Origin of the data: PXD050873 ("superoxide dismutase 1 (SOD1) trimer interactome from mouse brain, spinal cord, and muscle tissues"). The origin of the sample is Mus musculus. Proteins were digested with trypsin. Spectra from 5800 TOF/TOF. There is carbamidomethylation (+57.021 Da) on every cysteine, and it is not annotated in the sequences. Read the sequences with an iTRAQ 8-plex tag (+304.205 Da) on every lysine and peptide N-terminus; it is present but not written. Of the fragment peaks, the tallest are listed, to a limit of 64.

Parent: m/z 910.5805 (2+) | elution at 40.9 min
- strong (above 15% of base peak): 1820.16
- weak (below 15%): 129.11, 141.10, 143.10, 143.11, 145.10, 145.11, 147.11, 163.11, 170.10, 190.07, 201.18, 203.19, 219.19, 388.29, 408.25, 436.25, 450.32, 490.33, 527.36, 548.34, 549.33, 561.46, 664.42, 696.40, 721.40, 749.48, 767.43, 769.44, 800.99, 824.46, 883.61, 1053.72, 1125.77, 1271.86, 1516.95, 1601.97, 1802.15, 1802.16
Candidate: MIFAGIKK (confidence 90%)
PTMs: only the fixed ones
Elemental formula: C64[13C]21H146N19[15N]3O18S
Calculated monoisotopic mass: 1819.1522 Da
Mass error: -3.1 ppm
Measured neutral mass: 1819.146 Da
Fragment matches: a(1) 408.25 | b(1) 436.25 | y(4)++ 527.36 | b(2) 549.33 | b(3) 696.40 | b(4) 767.43 | b(5) 824.46 | y(2) 883.61 | y(4) 1053.72 | precursor 1820.16